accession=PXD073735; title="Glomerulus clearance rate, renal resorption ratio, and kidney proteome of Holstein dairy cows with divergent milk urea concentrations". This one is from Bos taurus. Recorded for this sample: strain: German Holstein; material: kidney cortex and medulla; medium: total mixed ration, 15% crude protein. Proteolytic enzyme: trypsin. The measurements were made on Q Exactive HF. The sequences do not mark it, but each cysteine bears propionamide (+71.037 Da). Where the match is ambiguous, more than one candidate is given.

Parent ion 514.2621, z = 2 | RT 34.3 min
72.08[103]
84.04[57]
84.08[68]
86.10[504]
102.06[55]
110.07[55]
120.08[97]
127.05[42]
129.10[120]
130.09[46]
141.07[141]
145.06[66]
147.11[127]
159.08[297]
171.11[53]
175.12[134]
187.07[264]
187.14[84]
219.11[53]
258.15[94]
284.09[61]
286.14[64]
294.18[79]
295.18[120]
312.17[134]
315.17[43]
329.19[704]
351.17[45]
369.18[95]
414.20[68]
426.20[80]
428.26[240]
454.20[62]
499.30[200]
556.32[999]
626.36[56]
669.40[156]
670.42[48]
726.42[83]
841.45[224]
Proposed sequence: GEN[Deamidated]GLGAVPGR
Reliability: confident, 99%
Modified residues: deamidation on N3; Molecular formula: C42H70N14O16; Mass error: +0.2 ppm; Matched intensity: 73%; Bond coverage: 8 of 10; Organism: Bos taurus; Residues the ladder does not order: G1-E2, P9-G10
Fragment assignments: 556.32 (y6), 329.19 (y3), 86.10 (L/I immonium), 159.08 (a2), 187.07 (b2), 428.26 (y4), 841.45 (y9), 499.30 (y5), 669.40 (y7), 175.12 (y1), 312.17 (y3-17), 72.08 (V immonium), 726.42 (y8), 286.14 (int. N[Deamidated]GL), 454.20 (b5-18), 284.09 (b3-18), 84.04 (E-18 immonium), 102.06 (E immonium), 171.11 (int. GL)